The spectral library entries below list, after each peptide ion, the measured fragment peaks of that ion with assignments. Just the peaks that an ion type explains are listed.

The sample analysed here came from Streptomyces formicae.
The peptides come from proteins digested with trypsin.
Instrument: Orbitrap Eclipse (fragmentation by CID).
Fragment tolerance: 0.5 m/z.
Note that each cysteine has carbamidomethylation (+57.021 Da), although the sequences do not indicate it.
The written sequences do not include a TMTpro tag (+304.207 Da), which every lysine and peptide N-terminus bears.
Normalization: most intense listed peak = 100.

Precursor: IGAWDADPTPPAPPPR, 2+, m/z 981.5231
390.3 2 a1
418.3 8 b1
466.3 7 y4
475.3 2 b2
546.3 5 b3
704.4 2 a4
731.4 13 y7
847.5 21 b5
848.3 1 b5 iso1
911.5 3 y9-H2O
918.6 6 b6
929.5 100 y9
930.6 15 y9 iso1
1015.6 2 b7-H2O
1033.6 78 b7
1034.5 7 b7 iso1
1044.6 3 y10
1115.6 18 y11
1116.6 2 y11 iso1
1230.6 8 y12
1231.6 13 b9
1232.7 1 b9 iso1
1416.7 8 y13
1417.7 3 y13 iso1
1487.7 2 y14
1496.8 10 b12
1544.8 18 y15
1545.8 4 y15 iso1
Probability correct: 99%